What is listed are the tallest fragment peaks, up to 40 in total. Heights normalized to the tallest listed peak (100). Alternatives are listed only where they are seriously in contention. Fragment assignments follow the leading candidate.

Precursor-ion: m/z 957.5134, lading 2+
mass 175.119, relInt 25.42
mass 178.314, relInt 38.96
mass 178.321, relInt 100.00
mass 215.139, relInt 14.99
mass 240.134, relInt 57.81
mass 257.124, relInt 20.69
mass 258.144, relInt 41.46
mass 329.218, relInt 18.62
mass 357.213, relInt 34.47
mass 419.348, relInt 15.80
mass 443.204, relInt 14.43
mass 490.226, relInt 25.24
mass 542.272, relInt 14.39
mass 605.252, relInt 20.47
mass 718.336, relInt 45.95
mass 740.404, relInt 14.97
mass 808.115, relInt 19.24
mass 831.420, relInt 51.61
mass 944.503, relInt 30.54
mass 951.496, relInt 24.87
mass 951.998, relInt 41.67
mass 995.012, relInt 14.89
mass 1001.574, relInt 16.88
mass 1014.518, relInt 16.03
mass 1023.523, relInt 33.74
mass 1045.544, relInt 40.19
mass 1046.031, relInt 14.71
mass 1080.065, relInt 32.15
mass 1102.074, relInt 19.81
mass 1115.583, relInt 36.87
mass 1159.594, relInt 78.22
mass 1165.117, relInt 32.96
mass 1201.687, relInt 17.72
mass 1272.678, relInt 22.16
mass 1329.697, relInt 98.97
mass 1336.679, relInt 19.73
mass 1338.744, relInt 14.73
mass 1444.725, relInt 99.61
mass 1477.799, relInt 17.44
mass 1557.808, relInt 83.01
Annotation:
1444.725	y13
1329.697	y12
1557.808	y14
1159.594	y10
240.134	b3-H2O
831.420	y7
718.336	y6
258.144	b3
1045.544	y9
357.213	b4
944.503	y8
175.119	y1
490.226	y4
1272.678	y11
605.252	y5
329.218	a4
215.139	int. TL
ID: GSLVLDGLNTLILDEADR
Reliability: 0.99
Alternative assignments: n/a
Modified residues: none
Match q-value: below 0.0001
Residues the ladder does not order: G1-L3, E15-D17
Apparently also in the isolation window: AGQWVVAIGSPFGFDHTVTQGIVSAIGR [z=3] - b3 257.124, b4 443.204, b5 542.272, y10 1001.574, y12 1201.687, y13 1338.744

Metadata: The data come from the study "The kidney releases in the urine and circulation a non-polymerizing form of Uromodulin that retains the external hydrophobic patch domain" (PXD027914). Recorded for this sample: organism: Homo sapiens; method: Orbitrap Fusion Lumos, trypsin digest, EThcD. The enzyme used for digestion was trypsin. The experiment used HCD for fragmentation.